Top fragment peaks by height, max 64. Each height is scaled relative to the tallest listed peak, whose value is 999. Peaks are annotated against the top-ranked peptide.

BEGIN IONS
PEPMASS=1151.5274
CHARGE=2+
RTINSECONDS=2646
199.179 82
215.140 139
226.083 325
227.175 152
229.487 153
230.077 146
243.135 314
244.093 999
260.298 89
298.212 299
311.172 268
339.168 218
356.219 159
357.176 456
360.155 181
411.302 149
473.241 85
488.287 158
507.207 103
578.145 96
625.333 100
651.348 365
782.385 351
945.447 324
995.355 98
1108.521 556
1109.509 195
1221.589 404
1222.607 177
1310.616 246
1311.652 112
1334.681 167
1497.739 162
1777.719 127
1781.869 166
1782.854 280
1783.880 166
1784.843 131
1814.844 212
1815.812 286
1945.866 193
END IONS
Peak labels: 488.287 (y4) | 651.348 (y5) | 782.385 (y6) | 945.447 (y7) | 1108.521 (y8) | 1221.589 (y9) | 1334.681 (y10) | 1497.739 (y11) | 1814.844 (y14) | 1945.866 (y15) | 244.093 (b2) | 357.176 (b3) | 226.083 (b2-H2O) | 339.168 (b3-H2O) | 199.179 (internal LL-CO) | 227.175 (internal LL) | 507.207 (internal DDYL)
Ranking:
1) ENIMSDDYLLYYMYNNIK	near certain
Chemical formula: C104H152N22O33S2 | Error: +3.0 ppm | Explained intensity: 56% | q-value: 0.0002 | Precursor neutral mass: 2301.040 Da | Residues the ladder does not order: E1-N2, S5-D7, N15-K18

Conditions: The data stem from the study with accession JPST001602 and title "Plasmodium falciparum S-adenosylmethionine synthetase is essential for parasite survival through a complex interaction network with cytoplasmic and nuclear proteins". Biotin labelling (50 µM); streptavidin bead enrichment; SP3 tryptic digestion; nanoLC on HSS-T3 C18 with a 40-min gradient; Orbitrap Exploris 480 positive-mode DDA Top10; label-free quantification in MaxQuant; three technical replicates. The sample: organism: Plasmodium falciparum; strain: NF54; extract: streptavidin pull-down of biotinylated proteins; method: nanoLC-MS/MS Orbitrap Exploris 480 DDA positive mode. Proteins were proteolysed with trypsin. The data were collected using HCD fragmentation.